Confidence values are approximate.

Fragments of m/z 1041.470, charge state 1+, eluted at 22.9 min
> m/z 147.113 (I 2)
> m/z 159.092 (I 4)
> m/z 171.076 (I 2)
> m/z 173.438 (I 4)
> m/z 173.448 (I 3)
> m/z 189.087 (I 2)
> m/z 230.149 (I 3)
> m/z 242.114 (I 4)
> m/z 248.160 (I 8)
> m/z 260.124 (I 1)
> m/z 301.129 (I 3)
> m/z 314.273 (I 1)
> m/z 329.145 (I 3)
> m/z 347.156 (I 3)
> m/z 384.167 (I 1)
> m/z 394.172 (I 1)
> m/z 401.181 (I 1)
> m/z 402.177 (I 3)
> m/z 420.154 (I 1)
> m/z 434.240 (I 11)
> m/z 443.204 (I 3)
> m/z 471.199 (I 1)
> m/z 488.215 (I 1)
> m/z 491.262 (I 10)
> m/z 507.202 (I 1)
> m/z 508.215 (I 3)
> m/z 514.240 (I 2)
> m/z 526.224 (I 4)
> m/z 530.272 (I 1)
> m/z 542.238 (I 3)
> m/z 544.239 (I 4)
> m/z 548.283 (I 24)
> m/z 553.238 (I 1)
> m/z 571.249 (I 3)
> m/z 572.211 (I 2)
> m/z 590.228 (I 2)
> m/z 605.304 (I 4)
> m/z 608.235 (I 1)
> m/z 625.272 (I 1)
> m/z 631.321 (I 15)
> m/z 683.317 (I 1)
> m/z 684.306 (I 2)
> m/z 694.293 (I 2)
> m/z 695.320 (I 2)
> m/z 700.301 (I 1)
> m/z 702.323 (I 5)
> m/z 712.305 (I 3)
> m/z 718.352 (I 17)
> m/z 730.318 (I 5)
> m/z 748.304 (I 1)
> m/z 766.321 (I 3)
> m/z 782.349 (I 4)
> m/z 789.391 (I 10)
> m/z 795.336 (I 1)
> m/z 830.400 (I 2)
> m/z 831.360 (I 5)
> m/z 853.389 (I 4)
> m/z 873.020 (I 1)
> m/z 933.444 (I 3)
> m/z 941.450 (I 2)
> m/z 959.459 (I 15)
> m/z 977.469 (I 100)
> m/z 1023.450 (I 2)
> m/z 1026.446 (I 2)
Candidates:
  STASM(ox)GGWTK	firm
Modifications: oxidation on M5 | Molecular formula: C43H68N12O16S | Monoisotopic mass: 1040.4597 Da | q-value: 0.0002 | Protein's organism: Homo sapiens | Observed mass: 1040.463 Da | Order not fixed by the main ion series: S1-T2
Ions assigned: 147.113 = y(1)+, 248.160 = y(2)+, 434.240 = y(3)+, 491.262 = y(4)+, 548.283 = y(5)+, 695.320 = y(6)+, 782.349 = y(7)+, 853.389 = y(8)+, 189.087 = b(2)+, 260.124 = b(3)+, 347.156 = b(4)+, 608.235 = b(7)+, 230.149 = y(2)-H2O+, 530.272 = y(5)-H2O+, 631.321 = y(6)-CH4SO+, 718.352 = y(7)-CH4SO+, 789.391 = y(8)-CH4SO+, 544.239 = b(7)-CH4SO+, 590.228 = b(7)-H2O+, 730.318 = b(8)-CH4SO+, 831.360 = b(9)-CH4SO+, 977.469 = parent-CH4SO+, 1023.450 = parent-H2O+, 301.129 = internal-GGW, 402.177 = internal-GGWT, 159.092 = imm W

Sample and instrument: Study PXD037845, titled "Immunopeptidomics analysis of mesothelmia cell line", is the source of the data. The sample material stems from Homo sapiens. The analysis was done without digesting the sample with a protease. The instrument in this experiment was Orbitrap Fusion.